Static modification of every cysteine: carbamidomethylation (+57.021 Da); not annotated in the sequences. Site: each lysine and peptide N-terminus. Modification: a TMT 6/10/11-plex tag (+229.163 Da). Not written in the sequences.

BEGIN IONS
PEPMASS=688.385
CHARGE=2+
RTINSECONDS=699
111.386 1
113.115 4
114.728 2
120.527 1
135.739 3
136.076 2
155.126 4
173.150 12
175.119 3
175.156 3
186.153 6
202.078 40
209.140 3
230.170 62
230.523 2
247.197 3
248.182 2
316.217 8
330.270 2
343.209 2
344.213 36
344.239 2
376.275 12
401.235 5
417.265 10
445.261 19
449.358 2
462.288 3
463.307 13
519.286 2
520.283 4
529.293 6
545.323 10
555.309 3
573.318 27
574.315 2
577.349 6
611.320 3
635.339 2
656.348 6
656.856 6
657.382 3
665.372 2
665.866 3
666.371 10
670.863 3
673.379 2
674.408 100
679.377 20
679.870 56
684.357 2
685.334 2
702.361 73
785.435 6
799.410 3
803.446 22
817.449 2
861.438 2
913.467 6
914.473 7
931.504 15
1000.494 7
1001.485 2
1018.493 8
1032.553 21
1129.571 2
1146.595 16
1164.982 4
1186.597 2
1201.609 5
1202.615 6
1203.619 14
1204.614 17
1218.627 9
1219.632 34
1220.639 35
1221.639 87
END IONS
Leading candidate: NTQEPNSK, 99%
Modifications: only the fixed ones
Calculated monoisotopic mass: 1374.7509 Da
Matched intensity: 57%
Neutral mass: 1374.755 Da
Stretches of unproven order: none
Peaks accounted for: 376.275 [y1], 463.307 [y2], 577.349 [y3], 674.408 [y4], 803.446 [y5], 931.504 [y6], 1032.553 [y7], 344.213 [b1], 445.261 [b2], 573.318 [b3], 702.361 [b4], 799.410 [b5], 1000.494 [b7], 657.382 [y4-NH3], 785.435 [y5-H2O], 914.473 [y6-NH3], 555.309 [b3-H2O], 684.357 [b4-H2O], 685.334 [b4-NH3], 316.217 [a1], 417.265 [a2], 545.323 [a3], 679.377 [precursor-H2O++], 679.870 [precursor-NH3++], 230.170 [cleaved tag]

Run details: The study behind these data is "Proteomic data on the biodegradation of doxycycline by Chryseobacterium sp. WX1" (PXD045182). Species sampled: Chryseobacterium sp. P567. The protease here was trypsin. Instrument and fragmentation method: Orbitrap Exploris 480, HCD.